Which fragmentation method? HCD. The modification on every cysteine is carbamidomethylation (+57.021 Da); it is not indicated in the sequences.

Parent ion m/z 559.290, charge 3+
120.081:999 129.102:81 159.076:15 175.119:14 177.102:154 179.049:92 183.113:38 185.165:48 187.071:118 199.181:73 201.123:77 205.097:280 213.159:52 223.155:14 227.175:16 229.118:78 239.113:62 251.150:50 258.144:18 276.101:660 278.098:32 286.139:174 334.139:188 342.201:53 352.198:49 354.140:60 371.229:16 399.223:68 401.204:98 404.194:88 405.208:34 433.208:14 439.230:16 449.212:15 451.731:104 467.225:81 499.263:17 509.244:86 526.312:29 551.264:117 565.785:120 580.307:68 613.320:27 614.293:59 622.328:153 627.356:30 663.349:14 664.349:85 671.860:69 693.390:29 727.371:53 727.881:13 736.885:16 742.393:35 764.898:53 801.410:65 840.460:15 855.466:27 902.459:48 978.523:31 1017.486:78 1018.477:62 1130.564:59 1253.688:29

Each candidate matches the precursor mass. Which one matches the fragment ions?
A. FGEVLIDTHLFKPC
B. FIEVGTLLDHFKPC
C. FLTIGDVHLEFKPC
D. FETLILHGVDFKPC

A fits best.

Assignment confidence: 0.99
Explained peaks:
- imm(F), 120.081
- internal GE-CO, 159.076
- a2, 177.102
- y1, 179.049
- internal VL-CO, 185.165
- internal GE, 187.071
- internal LI-CO, 199.181
- internal EV-CO, 201.123
- b2, 205.097
- internal VL, 213.159
- internal HL-CO, 223.155
- internal LI, 227.175
- internal EV, 229.118
- internal TH, 239.113
- internal HL, 251.150
- y2, 276.101
- internal GEV, 286.139
- b3, 334.139
- internal EVL, 342.201
- internal THL, 352.198
- internal DTH, 354.140
- internal GEVL, 399.223
- y6++, 401.204
- y3, 404.194
- b4, 433.208
- y7++, 451.731
- internal IDTH, 467.225
- internal THLF, 499.263
- y8++, 509.244
- internal HLFK, 526.312
- y4, 551.264
- y9++, 565.785
- y10-H2O++, 613.320
- y10++, 622.328
- y11-NH3++, 663.349
- y5, 664.349
- y11++, 671.860
- y13++, 764.898
- y6, 801.410
- y7, 902.459
- y8, 1017.486
- y9, 1130.564